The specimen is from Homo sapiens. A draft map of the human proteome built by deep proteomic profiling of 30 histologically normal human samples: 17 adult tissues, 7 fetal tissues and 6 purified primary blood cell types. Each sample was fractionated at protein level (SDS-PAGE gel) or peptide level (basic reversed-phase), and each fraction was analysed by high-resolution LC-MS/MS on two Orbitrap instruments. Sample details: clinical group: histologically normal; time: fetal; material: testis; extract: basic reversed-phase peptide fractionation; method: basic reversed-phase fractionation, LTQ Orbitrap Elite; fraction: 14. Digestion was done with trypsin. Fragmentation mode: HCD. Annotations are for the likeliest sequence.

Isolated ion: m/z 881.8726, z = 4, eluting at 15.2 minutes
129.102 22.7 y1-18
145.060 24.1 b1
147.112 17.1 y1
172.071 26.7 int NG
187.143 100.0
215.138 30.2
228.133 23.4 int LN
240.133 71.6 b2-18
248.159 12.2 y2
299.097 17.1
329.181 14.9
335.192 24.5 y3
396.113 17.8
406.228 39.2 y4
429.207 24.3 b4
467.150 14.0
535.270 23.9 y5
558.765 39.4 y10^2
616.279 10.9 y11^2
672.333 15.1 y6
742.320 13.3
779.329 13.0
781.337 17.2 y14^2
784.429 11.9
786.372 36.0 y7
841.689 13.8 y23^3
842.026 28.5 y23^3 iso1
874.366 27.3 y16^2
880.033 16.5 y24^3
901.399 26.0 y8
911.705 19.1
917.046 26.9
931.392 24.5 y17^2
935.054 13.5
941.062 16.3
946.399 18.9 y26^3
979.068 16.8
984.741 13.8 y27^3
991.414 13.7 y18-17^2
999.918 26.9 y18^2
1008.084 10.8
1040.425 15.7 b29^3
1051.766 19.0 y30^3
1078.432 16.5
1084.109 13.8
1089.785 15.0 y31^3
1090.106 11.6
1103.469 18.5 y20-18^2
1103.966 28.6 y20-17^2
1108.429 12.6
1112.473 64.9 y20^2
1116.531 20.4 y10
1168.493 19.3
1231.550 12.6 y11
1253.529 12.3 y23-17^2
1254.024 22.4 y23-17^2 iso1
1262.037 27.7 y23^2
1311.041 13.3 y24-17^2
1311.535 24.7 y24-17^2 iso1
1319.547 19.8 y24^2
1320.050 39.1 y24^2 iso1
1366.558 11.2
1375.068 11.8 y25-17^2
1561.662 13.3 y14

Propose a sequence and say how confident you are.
{"[Carbamyl]-TLNGGSDAQDGNQPQHNGESNEDSKDNHEASTK": "99%"}